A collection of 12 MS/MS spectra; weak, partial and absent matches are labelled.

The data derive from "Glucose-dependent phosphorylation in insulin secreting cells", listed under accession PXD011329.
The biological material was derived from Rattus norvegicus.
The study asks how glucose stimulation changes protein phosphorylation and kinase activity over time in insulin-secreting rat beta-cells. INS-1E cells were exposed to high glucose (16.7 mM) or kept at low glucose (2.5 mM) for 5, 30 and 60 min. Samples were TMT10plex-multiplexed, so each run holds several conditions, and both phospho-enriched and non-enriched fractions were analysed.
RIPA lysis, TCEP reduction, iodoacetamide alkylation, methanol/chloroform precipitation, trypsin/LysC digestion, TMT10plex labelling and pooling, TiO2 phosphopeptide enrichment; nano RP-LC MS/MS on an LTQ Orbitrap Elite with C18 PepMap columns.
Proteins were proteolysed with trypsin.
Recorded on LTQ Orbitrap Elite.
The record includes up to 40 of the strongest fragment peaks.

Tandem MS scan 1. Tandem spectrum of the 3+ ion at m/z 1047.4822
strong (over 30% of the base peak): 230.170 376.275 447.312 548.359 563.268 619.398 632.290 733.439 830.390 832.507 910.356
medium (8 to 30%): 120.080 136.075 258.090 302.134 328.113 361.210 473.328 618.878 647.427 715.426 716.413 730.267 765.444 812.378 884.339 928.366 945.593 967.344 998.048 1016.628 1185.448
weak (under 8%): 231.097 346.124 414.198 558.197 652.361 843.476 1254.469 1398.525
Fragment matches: 376.28 is y1, 447.31 is y2, 548.36 is y3, 619.40 is y4, 733.44 is y5, 832.51 is y6, 945.59 is y7, 1016.63 is y8, 361.21 is b1, 563.27 is b3, 730.27 is b4, 928.37 is b6, 1185.45 is b8, 715.43 is y5-H2O, 716.41 is y5-NH3, 632.29 is b4-H3PO4, 830.39 is b6-H3PO4, 910.36 is b6-H2O, 1254.47 is b9-H2O, 1398.53 is b11-H2O, 231.10 is int. TE, 258.09 is int. PC(+57.02), 302.13 is int. TEA, 328.11 is int. EDT-H2O, 346.12 is int. EDT, 120.08 is immonium F, 230.17 is tag ion
Sequence: (+229.16)-MSDS(+79.97)PTPC(+57.02)SGSSFEDTEALVNATAK(+229.16) - 0.99
Precursor mass error: +3.7 ppm | Matched intensity: 85% | Source protein: Transforming, acidic coiled-coil containing protein 2 (Tacc2, A0A0G2K598) | Organism: Rattus norvegicus | Precursor neutral mass: 3139.425 Da

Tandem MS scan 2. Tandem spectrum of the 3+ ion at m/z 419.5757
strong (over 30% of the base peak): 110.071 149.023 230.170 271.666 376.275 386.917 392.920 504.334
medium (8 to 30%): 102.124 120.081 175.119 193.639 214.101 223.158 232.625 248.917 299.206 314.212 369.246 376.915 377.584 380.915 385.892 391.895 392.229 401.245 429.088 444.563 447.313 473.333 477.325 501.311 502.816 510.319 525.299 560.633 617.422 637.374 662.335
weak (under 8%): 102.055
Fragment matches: 376.28 is y1, 447.31 is y2, 504.33 is y3, 617.42 is y4, 193.64 is b1^2, 271.67 is b3-H3PO4^2, 386.92 is precursor-H3PO4^3, 230.17 is tag ion
Sequence: (+229.16)-RSS(+79.97)LGAK(+229.16) - 0.60 or (+229.16)-RS(+79.97)SIGAK(+229.16) - 0.25 or (+229.16)-RS(+79.97)SLGAK(+229.16) - 0.10
Precursor neutral mass: 1255.705 Da

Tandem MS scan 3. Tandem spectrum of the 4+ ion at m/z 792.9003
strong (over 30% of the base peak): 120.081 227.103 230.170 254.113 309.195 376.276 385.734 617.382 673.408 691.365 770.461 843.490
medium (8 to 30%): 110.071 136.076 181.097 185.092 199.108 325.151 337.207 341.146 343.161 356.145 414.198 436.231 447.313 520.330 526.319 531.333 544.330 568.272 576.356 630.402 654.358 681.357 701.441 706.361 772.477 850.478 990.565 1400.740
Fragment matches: 376.28 is y1, 520.33 is y3, 617.38 is y4, 309.20 is y4^2, 544.33 is b4, 691.37 is b5, 526.32 is b4-H2O, 341.15 is int. PEN, 568.27 is int. PENLN, 681.36 is int. PENLNL, 120.08 is immonium F, 230.17 is tag ion
Sequence: (+229.16)-AVGSM(+15.99)PT(+79.97)AGSAGSVPENLNLFPEPGSK(+229.16) - 0.65 or (+229.16)-AVGSM(+15.99)PTAGS(+79.97)AGSVPENLNLFPEPGSK(+229.16) - 0.15 or (+229.16)-AVGSM(+15.99)PTAGSAGS(+79.97)VPENLNLFPEPGSK(+229.16) - 0.05
The site of the modification is ambiguous.
Source protein: Small ArfGAP2 (Smap2, A0A8J8XM71) | Organism: Rattus norvegicus | Precursor neutral mass: 3167.572 Da

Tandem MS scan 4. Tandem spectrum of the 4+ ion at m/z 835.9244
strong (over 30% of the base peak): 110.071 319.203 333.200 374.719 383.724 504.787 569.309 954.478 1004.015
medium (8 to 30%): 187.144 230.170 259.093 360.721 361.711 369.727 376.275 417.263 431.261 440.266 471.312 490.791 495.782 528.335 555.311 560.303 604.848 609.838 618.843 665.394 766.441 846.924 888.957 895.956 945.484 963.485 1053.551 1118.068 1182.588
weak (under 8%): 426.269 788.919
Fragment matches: 471.31 is b2, 528.34 is b3, 665.39 is b4, 333.20 is b4^2, 766.44 is b5, 383.72 is b5^2, 440.27 is b6^2, 504.79 is b7^2, 569.31 is b8^2, 618.84 is b9^2, 788.92 is y12-H3PO4^2, 888.96 is y14-H3PO4^2, 1004.02 is y16-H3PO4^2, 1053.55 is y17-H3PO4^2, 1118.07 is y18-H3PO4^2, 1182.59 is y19-H3PO4^2, 374.72 is b5-H2O^2, 431.26 is b6-H2O^2, 495.78 is b7-H2O^2, 560.30 is b8-H2O^2, 609.84 is b9-H2O^2, 259.09 is int. EE, 110.07 is immonium H, 230.17 is tag ion
Sequence: (+229.16)-LQGHTLEEVVMAEEEK(+229.16)DIHRPGS(+79.97)PT - 0.80 or (+229.16)-LQGHTLEEVVMAEEEK(+229.16)DIHRPGSPT(+79.97) - 0.10
The site of the modification is ambiguous.
Precursor neutral mass: 3339.668 Da

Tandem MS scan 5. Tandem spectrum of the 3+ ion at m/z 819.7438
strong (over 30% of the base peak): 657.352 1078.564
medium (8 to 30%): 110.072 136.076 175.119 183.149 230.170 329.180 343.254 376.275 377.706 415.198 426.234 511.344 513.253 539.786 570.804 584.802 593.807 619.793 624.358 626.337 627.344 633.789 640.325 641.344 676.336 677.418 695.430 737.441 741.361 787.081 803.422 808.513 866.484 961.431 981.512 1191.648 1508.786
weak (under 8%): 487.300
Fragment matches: 175.12 is y1, 487.30 is y4, 624.36 is y5, 737.44 is y6, 866.48 is y7, 981.51 is y8, 1078.56 is y9, 539.79 is y9^2, 1191.65 is y10, 1508.79 is y13, 803.42 is y14^2, 633.79 is b9^2, 657.35 is b4-H3PO4, 329.18 is b4-H3PO4^2, 377.71 is b5-H3PO4^2, 426.23 is b6-H3PO4^2, 584.80 is b9-H3PO4^2, 641.34 is b10-H3PO4^2, 787.08 is precursor-H3PO4^3, 415.20 is int. PPGY, 110.07 is immonium H, 136.08 is immonium Y, 230.17 is tag ion
Sequence: (+229.16)-DRSS(+79.97)PPPGYIPDELHQIAR - 0.90 or (+229.16)-DRS(+79.97)SPPPGYIPDELHQIAR - 0.10
The site of the modification is ambiguous.
Precursor mass error: +1.8 ppm | Matched intensity: 70% | Source protein: mitogen-activated protein kinase kinase kinase (Map3k2, F1M9D0) | Organism: Rattus norvegicus | Precursor neutral mass: 2456.210 Da

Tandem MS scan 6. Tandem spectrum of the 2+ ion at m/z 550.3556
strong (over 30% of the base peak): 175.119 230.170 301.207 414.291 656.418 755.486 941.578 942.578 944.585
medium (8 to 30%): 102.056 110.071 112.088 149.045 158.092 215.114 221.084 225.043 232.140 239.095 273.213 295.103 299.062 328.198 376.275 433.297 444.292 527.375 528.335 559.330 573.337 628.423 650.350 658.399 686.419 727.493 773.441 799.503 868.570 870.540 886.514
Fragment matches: 175.12 is y1, 232.14 is y2, 444.29 is y4, 573.34 is y5, 686.42 is y6, 799.50 is y7, 301.21 is b1, 414.29 is b2, 527.38 is b3, 656.42 is b4, 755.49 is b5, 868.57 is b6, 158.09 is y1-NH3, 215.11 is y2-NH3, 328.20 is y3-NH3, 273.21 is a1, 628.42 is a4, 727.49 is a5, 102.06 is immonium E, 112.09 is immonium R-NH3, 230.17 is tag ion
Sequence: (+229.16)-ALLEVLGR - 0.99
Precursor mass error: +0.2 ppm | Matched intensity: 58% | Source protein: Hydroxyacylglutathione hydrolase, mitochondrial (Hagh, O35952) | Organism: Rattus norvegicus | Precursor neutral mass: 1098.697 Da

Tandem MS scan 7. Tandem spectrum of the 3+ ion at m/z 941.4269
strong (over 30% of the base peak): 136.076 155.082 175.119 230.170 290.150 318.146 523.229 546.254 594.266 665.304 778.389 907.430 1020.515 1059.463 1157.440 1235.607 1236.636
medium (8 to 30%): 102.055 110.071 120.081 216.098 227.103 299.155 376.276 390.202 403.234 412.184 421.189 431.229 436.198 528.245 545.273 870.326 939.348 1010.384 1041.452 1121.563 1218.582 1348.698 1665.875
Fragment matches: 175.12 is y1, 436.20 is y3, 523.23 is y4, 594.27 is y5, 665.30 is y6, 778.39 is y7, 907.43 is y8, 1020.52 is y9, 1121.56 is y10, 1235.61 is y11, 1348.70 is y12, 390.20 is b1, 870.33 is b5, 1157.44 is b8, 1218.58 is y11-NH3, 546.25 is b3-H3PO4, 939.35 is b6-H2O, 1010.38 is b7-H2O, 1059.46 is b8-H3PO4, 155.08 is int. PG, 216.10 is int. NT, 227.10 is int. PE, 318.15 is int. PGY, 431.23 is int. PGYI, 545.27 is int. PGYIN, 102.06 is immonium E, 136.08 is immonium Y, 230.17 is tag ion
Sequence: (+229.16)-C(+57.02)SS(+79.97)PESAEPGYINTLELAASTC(+57.02)R - 0.80 or (+229.16)-C(+57.02)S(+79.97)SPESAEPGYINTLELAASTC(+57.02)R - 0.15
The site of the modification is ambiguous.
Precursor neutral mass: 2821.259 Da

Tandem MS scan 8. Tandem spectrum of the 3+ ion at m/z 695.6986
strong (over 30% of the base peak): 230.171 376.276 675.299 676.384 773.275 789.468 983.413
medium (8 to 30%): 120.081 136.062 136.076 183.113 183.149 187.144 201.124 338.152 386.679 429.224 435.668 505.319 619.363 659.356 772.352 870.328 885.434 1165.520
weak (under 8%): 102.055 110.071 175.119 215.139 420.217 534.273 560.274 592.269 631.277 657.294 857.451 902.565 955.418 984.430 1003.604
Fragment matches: 376.28 is y1, 505.32 is y2, 619.36 is y3, 676.38 is y4, 789.47 is y5, 1003.60 is y7, 773.28 is b4, 870.33 is b5, 983.41 is b6, 659.36 is y4-NH3, 560.27 is b3-H3PO4, 675.30 is b4-H3PO4, 772.35 is b5-H3PO4, 885.43 is b6-H3PO4, 1165.52 is b8-H2O, 955.42 is a6, 183.11 is int. VT-H2O, 187.14 is int. TL-CO, 201.12 is int. VT, 215.14 is int. TL, 102.06 is immonium E, 230.17 is tag ion
Sequence: (+229.16)-C(+57.02)TS(+79.97)DPIVTLLGNEK(+229.16) - 0.60 or (+229.16)-C(+57.02)T(+79.97)SDPIVTLLGNEK(+229.16) - 0.35
The site of the modification is ambiguous.
Source protein: Synaptopodin-2 (Synpo2, D4A702) | Organism: Rattus norvegicus | Precursor neutral mass: 2084.074 Da

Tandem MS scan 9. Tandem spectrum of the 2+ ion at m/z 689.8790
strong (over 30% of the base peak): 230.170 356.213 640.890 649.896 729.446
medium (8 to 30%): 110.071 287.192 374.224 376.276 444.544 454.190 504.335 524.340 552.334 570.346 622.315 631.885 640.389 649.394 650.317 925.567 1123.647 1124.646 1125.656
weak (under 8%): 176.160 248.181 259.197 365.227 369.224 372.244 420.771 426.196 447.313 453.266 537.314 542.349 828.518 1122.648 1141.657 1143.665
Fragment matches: 376.28 is y1, 447.31 is y2, 504.34 is y3, 729.45 is y5, 365.23 is y5^2, 828.52 is y6, 925.57 is y7, 287.19 is b1, 454.19 is b2, 650.32 is b4, 356.21 is b2-H3PO4, 453.27 is b3-H3PO4, 552.33 is b4-H3PO4, 259.20 is a1, 426.20 is a2, 622.32 is a4, 640.89 is precursor-H3PO4^2, 230.17 is tag ion
Sequence: (+229.16)-GS(+79.97)PVPQGAK(+229.16) - 0.99
Precursor mass error: +0.8 ppm | Matched intensity: 63% | Precursor neutral mass: 1377.743 Da

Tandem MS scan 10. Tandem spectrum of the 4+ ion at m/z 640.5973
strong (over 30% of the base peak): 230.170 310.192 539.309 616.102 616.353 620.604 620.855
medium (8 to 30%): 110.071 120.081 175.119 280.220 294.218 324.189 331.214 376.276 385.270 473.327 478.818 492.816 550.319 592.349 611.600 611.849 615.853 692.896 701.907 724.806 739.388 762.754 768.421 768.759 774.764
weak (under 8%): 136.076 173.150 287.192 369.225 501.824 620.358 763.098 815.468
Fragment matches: 175.12 is y1, 331.21 is y3^2, 539.31 is y7^2, 739.39 is y11^2, 294.22 is b1^2, 385.27 is b3-H3PO4^2, 492.82 is b5-H3PO4^2, 692.90 is b9-H3PO4^2, 616.10 is precursor-H3PO4^4, 230.17 is tag ion, 616.35 is precursor-H3PO4^4+i
Sequence: (+229.16)-K(+229.16)LS(+79.97)SQPSTDISTDK(+229.16)ER - 0.80 or (+229.16)-K(+229.16)LSS(+79.97)QPSTDISTDK(+229.16)ER - 0.10
The site of the modification is ambiguous.
Precursor neutral mass: 2558.360 Da

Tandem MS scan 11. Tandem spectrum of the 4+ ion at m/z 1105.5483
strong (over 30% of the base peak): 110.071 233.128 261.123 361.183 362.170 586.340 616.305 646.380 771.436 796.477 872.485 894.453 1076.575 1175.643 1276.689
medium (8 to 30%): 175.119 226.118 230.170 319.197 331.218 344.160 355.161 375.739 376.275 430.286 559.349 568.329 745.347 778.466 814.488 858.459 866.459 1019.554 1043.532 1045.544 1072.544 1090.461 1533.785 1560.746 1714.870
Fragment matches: 175.12 is y1, 771.44 is y7, 872.49 is y8, 1019.55 is y9, 1076.58 is y10, 1175.64 is y11, 1276.69 is y12, 331.22 is b1, 430.29 is b2, 894.45 is b6, 1533.79 is y30-H3PO4^2, 586.34 is b4-H3PO4, 796.48 is b6-H3PO4, 866.46 is a6, 233.13 is int. PY-CO, 261.12 is int. PY, 344.16 is int. PYT-H2O, 362.17 is int. PYT, 110.07 is immonium H, 230.17 is tag ion
Sequence: (+229.16)-TVSS(+79.97)PIPYTPS(+79.97)PSSSRPISPGLSYASHTVGFTPPTSLTR - 0.70 or (+229.16)-TVS(+79.97)SPIPYTPS(+79.97)PSSSRPISPGLSYASHTVGFTPPTSLTR - 0.15
The site of the modification is ambiguous.
Precursor neutral mass: 4418.164 Da

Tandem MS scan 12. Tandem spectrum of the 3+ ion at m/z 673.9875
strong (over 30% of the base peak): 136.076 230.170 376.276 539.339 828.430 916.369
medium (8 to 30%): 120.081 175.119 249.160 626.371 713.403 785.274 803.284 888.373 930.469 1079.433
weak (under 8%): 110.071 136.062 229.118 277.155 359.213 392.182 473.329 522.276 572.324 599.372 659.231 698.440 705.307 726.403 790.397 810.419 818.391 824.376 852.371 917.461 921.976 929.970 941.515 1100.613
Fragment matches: 376.28 is y1, 539.34 is y2, 626.37 is y3, 713.40 is y4, 828.43 is y5, 941.52 is y6, 659.23 is b3, 803.28 is b5, 916.37 is b6, 1079.43 is b7, 810.42 is y5-H2O, 705.31 is b5-H3PO4, 785.27 is b5-H2O, 818.39 is b6-H3PO4, 852.37 is b6-CH4SO, 888.37 is a6, 229.12 is int. LD, 249.16 is int. IY-CO, 277.16 is int. IY, 392.18 is int. YLD, 136.08 is immonium Y, 230.17 is tag ion
Sequence: (+229.16)-S(+79.97)M(+15.99)DSGIYLDSSYK(+229.16) - 0.95
Precursor mass error: +4.6 ppm | Matched intensity: 79% | Source protein: Caspase-3 (Casp3, P55213) | Organism: Rattus norvegicus | Precursor neutral mass: 2018.941 Da